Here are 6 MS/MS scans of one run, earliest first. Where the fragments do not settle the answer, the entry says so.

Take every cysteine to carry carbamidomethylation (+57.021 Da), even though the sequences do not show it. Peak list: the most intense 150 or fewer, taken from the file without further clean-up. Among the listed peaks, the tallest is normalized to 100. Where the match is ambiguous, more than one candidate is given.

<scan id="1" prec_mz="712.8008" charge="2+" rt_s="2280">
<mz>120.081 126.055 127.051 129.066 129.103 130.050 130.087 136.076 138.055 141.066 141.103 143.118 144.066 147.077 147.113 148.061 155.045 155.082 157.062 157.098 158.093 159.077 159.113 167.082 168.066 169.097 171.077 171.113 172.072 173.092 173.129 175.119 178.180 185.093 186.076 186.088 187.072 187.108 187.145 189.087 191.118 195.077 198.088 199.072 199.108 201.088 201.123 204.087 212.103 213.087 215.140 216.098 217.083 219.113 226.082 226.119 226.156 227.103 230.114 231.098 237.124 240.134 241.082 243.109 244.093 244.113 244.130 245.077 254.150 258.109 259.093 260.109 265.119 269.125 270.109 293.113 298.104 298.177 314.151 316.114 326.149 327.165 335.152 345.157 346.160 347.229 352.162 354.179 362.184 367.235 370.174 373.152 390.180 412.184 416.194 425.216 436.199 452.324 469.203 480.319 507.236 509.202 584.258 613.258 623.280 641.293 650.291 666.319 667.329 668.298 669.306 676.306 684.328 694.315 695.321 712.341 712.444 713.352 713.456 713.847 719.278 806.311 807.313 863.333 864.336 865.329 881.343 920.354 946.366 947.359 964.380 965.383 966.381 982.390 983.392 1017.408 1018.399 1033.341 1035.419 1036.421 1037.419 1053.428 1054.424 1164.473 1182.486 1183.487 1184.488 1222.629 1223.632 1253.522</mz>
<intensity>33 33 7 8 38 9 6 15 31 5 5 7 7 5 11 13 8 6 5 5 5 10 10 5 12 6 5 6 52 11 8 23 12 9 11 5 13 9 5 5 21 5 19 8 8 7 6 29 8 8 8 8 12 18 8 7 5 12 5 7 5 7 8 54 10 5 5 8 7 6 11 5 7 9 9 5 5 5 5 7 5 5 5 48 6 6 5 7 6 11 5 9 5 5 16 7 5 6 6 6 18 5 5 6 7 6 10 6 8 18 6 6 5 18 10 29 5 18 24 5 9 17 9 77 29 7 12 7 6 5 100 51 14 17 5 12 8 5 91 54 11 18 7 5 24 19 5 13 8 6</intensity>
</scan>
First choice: no reliable match

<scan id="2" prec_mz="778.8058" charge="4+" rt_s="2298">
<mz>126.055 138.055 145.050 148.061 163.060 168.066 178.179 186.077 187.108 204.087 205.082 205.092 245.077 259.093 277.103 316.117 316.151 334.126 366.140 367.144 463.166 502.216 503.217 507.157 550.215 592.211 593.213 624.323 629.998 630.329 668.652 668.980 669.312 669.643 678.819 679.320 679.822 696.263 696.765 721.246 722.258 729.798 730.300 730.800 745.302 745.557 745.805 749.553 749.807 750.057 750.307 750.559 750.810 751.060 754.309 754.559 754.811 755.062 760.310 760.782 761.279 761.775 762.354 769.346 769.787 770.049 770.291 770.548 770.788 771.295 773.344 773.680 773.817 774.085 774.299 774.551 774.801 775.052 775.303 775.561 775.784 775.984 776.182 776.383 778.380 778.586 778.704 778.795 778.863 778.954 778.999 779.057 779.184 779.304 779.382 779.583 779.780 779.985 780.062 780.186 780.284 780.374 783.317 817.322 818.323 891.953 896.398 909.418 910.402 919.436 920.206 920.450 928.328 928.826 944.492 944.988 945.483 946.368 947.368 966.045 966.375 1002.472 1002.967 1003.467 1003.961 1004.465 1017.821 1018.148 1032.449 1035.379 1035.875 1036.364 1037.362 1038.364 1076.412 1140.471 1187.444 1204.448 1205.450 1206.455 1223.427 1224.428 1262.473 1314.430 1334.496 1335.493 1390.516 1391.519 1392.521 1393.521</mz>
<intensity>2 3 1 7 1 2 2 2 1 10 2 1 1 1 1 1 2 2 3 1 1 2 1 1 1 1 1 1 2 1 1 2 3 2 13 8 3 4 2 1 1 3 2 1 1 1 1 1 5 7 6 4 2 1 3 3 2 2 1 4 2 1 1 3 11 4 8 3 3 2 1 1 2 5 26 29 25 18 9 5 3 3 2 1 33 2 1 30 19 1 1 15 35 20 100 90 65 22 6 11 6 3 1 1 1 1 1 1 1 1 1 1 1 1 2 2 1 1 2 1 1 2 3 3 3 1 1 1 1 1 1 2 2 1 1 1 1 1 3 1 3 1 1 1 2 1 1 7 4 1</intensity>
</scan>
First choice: not identified

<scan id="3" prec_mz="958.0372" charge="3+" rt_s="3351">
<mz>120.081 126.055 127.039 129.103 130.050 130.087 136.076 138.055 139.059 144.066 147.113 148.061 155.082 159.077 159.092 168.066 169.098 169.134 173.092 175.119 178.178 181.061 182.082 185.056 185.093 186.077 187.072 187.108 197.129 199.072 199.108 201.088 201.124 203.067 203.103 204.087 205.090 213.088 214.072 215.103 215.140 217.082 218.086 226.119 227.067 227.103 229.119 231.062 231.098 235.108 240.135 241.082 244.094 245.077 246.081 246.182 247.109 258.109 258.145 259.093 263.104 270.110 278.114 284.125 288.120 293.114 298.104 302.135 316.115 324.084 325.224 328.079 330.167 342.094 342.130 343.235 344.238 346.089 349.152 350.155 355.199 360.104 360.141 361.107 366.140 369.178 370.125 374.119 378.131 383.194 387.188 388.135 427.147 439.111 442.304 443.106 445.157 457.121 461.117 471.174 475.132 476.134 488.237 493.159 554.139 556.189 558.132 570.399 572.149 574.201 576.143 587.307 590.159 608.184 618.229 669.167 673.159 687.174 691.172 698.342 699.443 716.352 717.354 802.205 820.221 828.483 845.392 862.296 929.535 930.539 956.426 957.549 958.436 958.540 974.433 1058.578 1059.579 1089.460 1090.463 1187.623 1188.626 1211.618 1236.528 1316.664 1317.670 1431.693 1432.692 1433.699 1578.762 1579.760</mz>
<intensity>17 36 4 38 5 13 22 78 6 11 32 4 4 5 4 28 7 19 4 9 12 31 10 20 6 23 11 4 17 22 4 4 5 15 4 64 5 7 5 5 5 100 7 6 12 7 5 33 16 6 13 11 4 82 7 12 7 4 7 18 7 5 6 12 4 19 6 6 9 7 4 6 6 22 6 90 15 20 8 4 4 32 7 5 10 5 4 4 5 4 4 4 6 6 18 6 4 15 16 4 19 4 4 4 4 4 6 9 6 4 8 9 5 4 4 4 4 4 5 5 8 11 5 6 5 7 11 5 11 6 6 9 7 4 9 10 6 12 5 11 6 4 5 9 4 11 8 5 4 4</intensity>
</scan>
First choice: DEDDEDDDDDDFDEEETEEKVPVK
Confidence: firm, 99%
Mass error: +5.6 ppm
Termini: one end was not made by the enzyme
Identified fragments:
217.082  a2
343.235  y3
245.077  b2
129.103  y1-H2O
360.104  b3
147.113  y1
342.094  b3-H2O
346.089  int. DDD
475.132  b4
442.304  y4
120.081  imm F
461.117  int. DDDD
344.238  y3 13C
457.121  b4-H2O
130.087  y1-NH3
227.067  b2-H2O
246.182  y2
1431.693  y12
929.535  y8
1187.623  y10
716.352  y12(2+)
1058.578  y9
570.399  y5
1316.664  y11
699.443  y6
1432.692  y12 13C
218.086  a2 13C
246.081  b2 13C
360.141  int. EET
828.483  y7
342.130  int. EET-H2O
930.539  y8 13C
1059.579  y9 13C
1188.626  y10 13C
369.178  int. EEK-H2O
1433.699  y12 13C2
361.107  b3 13C
378.131  int. DDF
374.119  int. DEE
493.159  int. DDDF
370.125  int. EEE-H2O
1317.670  y11 13C
387.188  int. EEK
476.134  b4 13C
325.224  y3-H2O
1579.760  y13 13C
388.135  int. EEE
488.237  int. TEEK
1578.762  y13

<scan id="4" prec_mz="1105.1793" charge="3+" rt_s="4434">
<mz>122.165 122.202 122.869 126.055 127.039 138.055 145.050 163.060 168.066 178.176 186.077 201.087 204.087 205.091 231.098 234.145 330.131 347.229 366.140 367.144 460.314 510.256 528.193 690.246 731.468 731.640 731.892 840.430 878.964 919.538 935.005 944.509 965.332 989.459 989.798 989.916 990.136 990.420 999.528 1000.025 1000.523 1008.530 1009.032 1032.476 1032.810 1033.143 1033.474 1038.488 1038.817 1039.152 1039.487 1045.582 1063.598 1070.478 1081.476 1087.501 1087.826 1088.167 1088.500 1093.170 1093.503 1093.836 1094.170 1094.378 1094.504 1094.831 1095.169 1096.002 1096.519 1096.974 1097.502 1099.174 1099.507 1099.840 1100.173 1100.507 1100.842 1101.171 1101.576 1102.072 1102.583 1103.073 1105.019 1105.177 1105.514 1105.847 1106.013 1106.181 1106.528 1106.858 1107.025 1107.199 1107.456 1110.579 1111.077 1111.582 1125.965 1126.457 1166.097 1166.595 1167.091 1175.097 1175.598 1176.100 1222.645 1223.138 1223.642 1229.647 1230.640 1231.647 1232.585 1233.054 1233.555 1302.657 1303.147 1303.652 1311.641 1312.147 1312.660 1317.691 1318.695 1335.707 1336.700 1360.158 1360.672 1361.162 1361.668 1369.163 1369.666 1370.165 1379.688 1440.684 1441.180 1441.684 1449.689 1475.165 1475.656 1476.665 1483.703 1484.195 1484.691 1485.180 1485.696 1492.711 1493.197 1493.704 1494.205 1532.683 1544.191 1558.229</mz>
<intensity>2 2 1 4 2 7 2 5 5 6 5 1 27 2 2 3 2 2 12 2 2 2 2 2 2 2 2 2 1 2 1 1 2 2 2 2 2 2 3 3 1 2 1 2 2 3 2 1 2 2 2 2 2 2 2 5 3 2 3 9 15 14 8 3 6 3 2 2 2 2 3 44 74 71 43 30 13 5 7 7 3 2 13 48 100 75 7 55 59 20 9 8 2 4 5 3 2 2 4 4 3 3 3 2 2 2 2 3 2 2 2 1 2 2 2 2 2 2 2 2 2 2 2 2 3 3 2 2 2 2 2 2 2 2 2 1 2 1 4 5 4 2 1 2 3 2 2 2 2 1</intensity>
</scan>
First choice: EAESCDCLQ(deam)GFQ(deam)LTHSLGGGTGSGMGTLLISK
Confidence: tentative, 50%
Competing matches: EAESCDCLQ(deam)GFQ(deam)LTHSLGGGTGSGMGTLLLSK, tentative, 50%
Identified fragments (best match):
1105.514  p(3+) 13C
1105.847  p(3+) 13C2
1099.507  p-H2O(3+) 13C
1099.840  p-H2O(3+) 13C2
1106.181  p(3+) 13C3
1105.177  p(3+)
1099.174  p-H2O(3+)
1100.173  p-H2O(3+) 13C3
1102.072  y23-H2O(2+) 13C
1101.576  y23-H2O(2+)
1111.077  y23(2+) 13C
1484.195  y29-H2O(2+) 13C
1110.579  y23(2+)
1166.595  y24-H2O(2+) 13C
1484.691  y29-H2O(2+) 13C2
1166.097  y24-H2O(2+)
1483.703  y29-H2O(2+)
1175.598  y24(2+) 13C
234.145  y2
999.528  y21-H2O(2+)
1102.583  y23-H2O(2+) 13C2
1167.091  y24-H2O(2+) 13C2
1000.025  y21-H2O(2+) 13C
1111.582  y23(2+) 13C2
1094.378  b9
1175.097  y24(2+)
1317.691  y15-H2O
460.314  y4
1335.707  y15
1303.147  y26-H2O(2+) 13C
1360.158  y27-H2O(2+)
989.916  b17(2+)
347.229  y3
1369.666  y27(2+) 13C
1369.163  y27(2+)
1008.530  y21(2+)
1302.657  y26-H2O(2+)
1312.147  y26(2+) 13C
1223.138  y25-H2O(2+) 13C
1045.582  y11-H2O
330.131  b3
1492.711  y29(2+)
1485.180  y29-H2O(2+) 13C3
1125.965  b21(2+)
1223.642  y25-H2O(2+) 13C2
1336.700  y15 13C
1222.645  y25-H2O(2+)
1370.165  y27(2+) 13C2
1318.695  y15-H2O 13C
965.332  b8
1176.100  y24(2+) 13C2
1126.457  b21(2+) 13C
1063.598  y11
731.468  y7
1475.656  b29-H2O(2+) 13C
919.538  y9
1303.652  y26-H2O(2+) 13C2
990.420  b17(2+) 13C
1312.660  y26(2+) 13C2
1311.641  y26(2+)
1009.032  y21(2+) 13C
1000.523  y21-H2O(2+) 13C2
1475.165  b29-H2O(2+)
935.005  y20-H2O(2+)
878.964  y19-NH3(2+)
201.087  b2

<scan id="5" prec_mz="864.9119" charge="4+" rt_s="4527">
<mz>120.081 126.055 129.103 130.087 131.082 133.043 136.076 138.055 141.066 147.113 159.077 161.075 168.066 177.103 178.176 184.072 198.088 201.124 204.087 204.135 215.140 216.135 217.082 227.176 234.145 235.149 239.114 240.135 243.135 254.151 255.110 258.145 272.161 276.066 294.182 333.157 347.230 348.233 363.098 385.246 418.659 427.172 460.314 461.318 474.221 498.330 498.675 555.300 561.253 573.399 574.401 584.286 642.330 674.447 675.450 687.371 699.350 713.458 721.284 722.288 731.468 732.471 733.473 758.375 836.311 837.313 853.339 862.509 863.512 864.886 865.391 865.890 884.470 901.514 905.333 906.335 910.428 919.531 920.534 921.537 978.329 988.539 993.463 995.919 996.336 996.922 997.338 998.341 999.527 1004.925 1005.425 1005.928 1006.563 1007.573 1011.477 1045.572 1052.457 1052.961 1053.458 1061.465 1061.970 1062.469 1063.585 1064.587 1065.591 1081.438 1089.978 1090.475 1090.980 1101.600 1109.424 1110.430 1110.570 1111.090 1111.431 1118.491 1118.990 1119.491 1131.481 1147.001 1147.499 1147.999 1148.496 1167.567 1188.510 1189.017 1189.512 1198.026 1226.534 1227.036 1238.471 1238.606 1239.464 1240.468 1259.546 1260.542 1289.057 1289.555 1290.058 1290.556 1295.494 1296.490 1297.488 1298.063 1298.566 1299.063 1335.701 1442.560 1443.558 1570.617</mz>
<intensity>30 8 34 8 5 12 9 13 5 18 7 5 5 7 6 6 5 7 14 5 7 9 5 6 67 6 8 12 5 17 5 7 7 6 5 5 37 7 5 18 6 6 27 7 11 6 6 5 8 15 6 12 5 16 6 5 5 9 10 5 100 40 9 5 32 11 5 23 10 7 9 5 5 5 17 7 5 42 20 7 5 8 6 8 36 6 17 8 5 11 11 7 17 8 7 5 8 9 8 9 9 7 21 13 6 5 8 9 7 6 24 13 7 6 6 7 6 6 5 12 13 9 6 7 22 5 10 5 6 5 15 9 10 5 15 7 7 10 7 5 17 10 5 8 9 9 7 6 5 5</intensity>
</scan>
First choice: KESESCDCLQ(deam)GFQLTHSLGGGTGSGMGTLLISK
Confidence: firm, 98%
Mass error: +5.1 ppm
Identified fragments:
731.468  y7
234.145  y2
919.531  y9
732.471  y7 13C
347.230  y3
996.336  b8
129.103  y1-H2O
836.311  b7
120.081  imm F
460.314  y4
1109.424  b9
862.509  y8
1188.510  b22-H2O(2+)
1063.585  y11
920.534  y9 13C
385.246  int. GTLL
147.113  y1
997.338  b8 13C
1295.494  b11
1006.563  y10
254.151  int. GTL-H2O
674.447  y6
573.399  y5
1238.471  b10
1110.430  b9 13C
1064.587  y11 13C
1147.499  b21(2+) 13C
133.043  imm C(cam)
1147.001  b21(2+)
240.135  b2-H2O
1004.925  b17(2+)
1005.425  b17(2+) 13C
837.313  b7 13C
474.221  b4
1189.512  b22-H2O(2+) 13C2
1239.464  b10 13C
1296.490  b11 13C
1289.555  b25-H2O(2+) 13C
721.284  b6
863.512  y8 13C
1090.475  b19(2+) 13C
1147.999  b21(2+) 13C2
733.473  y7 13C2
1061.970  b18(2+) 13C
216.135  y2-H2O
1299.063  b25(2+) 13C2
1298.566  b25(2+) 13C
713.458  y7-H2O
1061.465  b18(2+)
1052.961  b18-H2O(2+) 13C
1089.978  b19(2+)
1298.063  b25(2+)
995.919  b17-H2O(2+)
998.341  b8 13C2
561.253  b5
1053.458  b18-H2O(2+) 13C2
1007.573  y10 13C
239.114  int. TH
130.087  y1-NH3
1052.457  b18-H2O(2+)
258.145  b2
1062.469  b18(2+) 13C2
159.077  int. GT
1289.057  b25-H2O(2+)
215.140  int. LT
272.161  int. GTL
1118.491  b20(2+)
1290.058  b25-H2O(2+) 13C2
1335.701  y15
921.537  y9 13C2
1090.980  b19(2+) 13C2
461.318  y4 13C
1005.928  b17(2+) 13C2
201.124  int. SL
348.233  y3 13C
1118.990  b20(2+) 13C
1442.560  b12
235.149  y2 13C
276.066  int. CD
1119.491  b20(2+) 13C2
418.659  b7(2+)
675.450  y6 13C
1111.431  b9 13C2
1148.496  b21(2+) 13C3
498.675  b8(2+)
1065.591  y11 13C2
227.176  int. LL
574.401  y5 13C
1290.556  b25-H2O(2+) 13C3
1081.438  a9
722.288  b6 13C
901.514  y9-H2O
131.082  int. GT-CO
217.082  int. ES
1297.488  b11 13C2
333.157  int. GFQ
1443.558  b12 13C
1189.017  b22-H2O(2+) 13C
1240.468  b10 13C2
1045.572  y11-H2O
1570.617  b13
999.527  y21-NH3(2+)
243.135  int. LQ(deam)
978.329  b8-H2O
363.098  int. SCD
141.066  int. GT-H2O

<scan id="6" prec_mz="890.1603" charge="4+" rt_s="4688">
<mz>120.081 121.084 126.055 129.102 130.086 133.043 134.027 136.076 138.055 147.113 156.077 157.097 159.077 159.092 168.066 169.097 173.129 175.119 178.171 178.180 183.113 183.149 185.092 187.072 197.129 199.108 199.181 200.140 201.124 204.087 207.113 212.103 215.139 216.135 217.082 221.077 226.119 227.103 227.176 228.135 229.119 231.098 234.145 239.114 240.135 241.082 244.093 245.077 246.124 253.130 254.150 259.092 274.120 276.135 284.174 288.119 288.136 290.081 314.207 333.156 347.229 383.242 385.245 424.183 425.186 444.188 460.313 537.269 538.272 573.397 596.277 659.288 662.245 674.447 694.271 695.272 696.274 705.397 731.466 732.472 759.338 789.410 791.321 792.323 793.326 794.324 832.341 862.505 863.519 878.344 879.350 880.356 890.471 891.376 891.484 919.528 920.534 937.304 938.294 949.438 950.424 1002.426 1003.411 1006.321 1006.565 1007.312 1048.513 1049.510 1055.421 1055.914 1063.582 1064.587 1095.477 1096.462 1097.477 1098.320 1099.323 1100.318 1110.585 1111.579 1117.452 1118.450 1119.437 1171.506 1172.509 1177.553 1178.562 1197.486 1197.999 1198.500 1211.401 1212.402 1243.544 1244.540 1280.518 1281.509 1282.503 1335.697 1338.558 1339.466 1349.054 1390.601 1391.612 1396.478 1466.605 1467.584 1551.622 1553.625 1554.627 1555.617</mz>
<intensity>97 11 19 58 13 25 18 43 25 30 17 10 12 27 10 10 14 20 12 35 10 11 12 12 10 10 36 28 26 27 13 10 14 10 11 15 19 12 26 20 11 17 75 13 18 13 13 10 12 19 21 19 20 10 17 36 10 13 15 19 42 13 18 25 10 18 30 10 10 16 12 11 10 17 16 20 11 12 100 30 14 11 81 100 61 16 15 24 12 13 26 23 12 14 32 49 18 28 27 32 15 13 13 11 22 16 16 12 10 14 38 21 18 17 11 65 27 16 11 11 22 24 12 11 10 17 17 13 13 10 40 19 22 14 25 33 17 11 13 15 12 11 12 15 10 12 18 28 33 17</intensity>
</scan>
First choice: KECEN(deam)CDCLQ(deam)GFQLTHSLGGGTGSGMGTLLISK
Confidence: good, 85%
Mass error: +5.0 ppm
Identified fragments:
731.466  y7
120.081  imm F
234.145  y2
129.102  y1-H2O
919.528  y9
347.229  y3
1063.582  y11
147.113  y1
460.313  y4
732.472  y7 13C
937.304  b7
133.043  imm C(cam)
862.505  y8
1006.565  y10
1064.587  y11 13C
228.135  int. LGG
333.156  int. GFQ
920.534  y9 13C
385.245  int. GTLL
240.135  b2-H2O
674.447  y6
573.397  y5
314.207  int. LIS
1396.478  b11
832.341  b22(3+)
1339.466  b10
1055.914  b17(2+) 13C
1197.486  b21(2+)
130.086  y1-NH3
121.084  imm F 13C
1335.697  y15
216.135  y2-H2O
1055.421  b17(2+)
662.245  b5

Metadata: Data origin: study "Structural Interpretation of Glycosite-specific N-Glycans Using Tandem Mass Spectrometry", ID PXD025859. Proteins reduced (DTT), alkylated (iodoacetamide), trypsin digested twice, desalted on C18/HLB; intact glycopeptides enriched by Oasis MAX and/or ZIC-HILIC in different orders; some treated with exoglycosidases; LC-MS/MS on Orbitrap Fusion Lumos with stepped collision energy. Sample details: organism: Mus musculus; material: brain; treatment: sialidase. Digestion was done with trypsin. Instrument used: Orbitrap Fusion Lumos. Fragmentation used: HCD.